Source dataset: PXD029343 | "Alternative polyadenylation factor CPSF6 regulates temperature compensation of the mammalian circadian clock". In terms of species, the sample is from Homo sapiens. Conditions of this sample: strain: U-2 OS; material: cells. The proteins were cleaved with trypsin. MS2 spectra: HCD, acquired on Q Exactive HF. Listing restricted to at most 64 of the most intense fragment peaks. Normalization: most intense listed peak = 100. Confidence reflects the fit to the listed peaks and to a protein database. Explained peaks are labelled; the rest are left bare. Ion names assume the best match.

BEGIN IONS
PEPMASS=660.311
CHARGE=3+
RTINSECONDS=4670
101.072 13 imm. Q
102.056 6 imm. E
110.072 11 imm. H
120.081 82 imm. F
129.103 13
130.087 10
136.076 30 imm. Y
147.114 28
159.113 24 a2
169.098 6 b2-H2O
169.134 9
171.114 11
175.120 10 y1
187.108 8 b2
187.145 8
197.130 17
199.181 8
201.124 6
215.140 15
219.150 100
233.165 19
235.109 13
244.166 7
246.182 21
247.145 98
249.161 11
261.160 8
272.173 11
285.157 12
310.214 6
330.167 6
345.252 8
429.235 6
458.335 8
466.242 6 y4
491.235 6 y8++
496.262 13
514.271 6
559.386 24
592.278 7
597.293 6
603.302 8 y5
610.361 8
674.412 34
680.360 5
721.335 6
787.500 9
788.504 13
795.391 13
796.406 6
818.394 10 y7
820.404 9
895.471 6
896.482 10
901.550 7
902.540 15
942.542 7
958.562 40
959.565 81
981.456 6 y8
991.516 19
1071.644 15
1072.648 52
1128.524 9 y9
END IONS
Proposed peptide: SVQM[Oxidation]FELFYSQHFSGR 0.90
Modified residues: oxidation on M4; Elemental formula: C90H127N23O26S; Monoisotopic mass: 1977.9043 Da; Explained intensity: 21%; Organism: Homo sapiens; Residues the ladder does not order: S1-V2, Q3-L7, S10-Q11, F13-G15